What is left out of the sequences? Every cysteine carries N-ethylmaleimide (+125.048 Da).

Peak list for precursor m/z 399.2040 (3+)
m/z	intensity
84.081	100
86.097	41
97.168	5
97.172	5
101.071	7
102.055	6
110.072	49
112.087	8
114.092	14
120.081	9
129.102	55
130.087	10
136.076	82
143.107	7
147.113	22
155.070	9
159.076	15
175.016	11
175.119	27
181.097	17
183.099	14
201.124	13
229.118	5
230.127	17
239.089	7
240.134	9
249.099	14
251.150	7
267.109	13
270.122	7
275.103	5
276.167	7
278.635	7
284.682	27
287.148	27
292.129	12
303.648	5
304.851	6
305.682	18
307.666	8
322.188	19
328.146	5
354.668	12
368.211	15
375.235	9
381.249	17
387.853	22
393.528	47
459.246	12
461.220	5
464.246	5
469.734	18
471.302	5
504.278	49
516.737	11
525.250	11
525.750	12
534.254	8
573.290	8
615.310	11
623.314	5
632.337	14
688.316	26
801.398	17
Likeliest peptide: KEHLDNHFR
Match probability: 99%
Modifications: none; Formula: C52H78N18O15; Precursor error: +0.6 ppm; Backbone bonds with an ion: 8 of 8; Protein: CROL ALPHA (crol, O61360); Location: 317-325; Observed mass: 1194.590 Da; Order not shown by the fragments: none
Identified fragments:
175.119,y1
322.188,y2
459.246,y3
230.127,y3²⁺
573.290,y4
287.148,y4²⁺
688.316,y5
801.398,y6
469.734,y7²⁺
534.254,y8²⁺
623.314,b5
278.635,y4-NH3²⁺
461.220,y7-NH3²⁺
525.250,y8-H2O²⁺
240.134,b2-H2O
303.648,b5-NH3²⁺
393.528,precursor-NH3³⁺
84.081,K-NH3 immonium
86.097,L/I immonium
102.055,E immonium
110.072,H immonium
112.087,R-NH3 immonium
120.081,F immonium
525.750,y8-H2O²⁺ isotope

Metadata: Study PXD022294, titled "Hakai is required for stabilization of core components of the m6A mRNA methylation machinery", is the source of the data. The sample analysed here came from Drosophila melanogaster. Sample details: strain: S2R+; material: cells; genotype: control knockdown (lacZ dsRNA). The digest was prepared with trypsin. Note that the data were acquired on Q Exactive Plus with HCD fragmentation.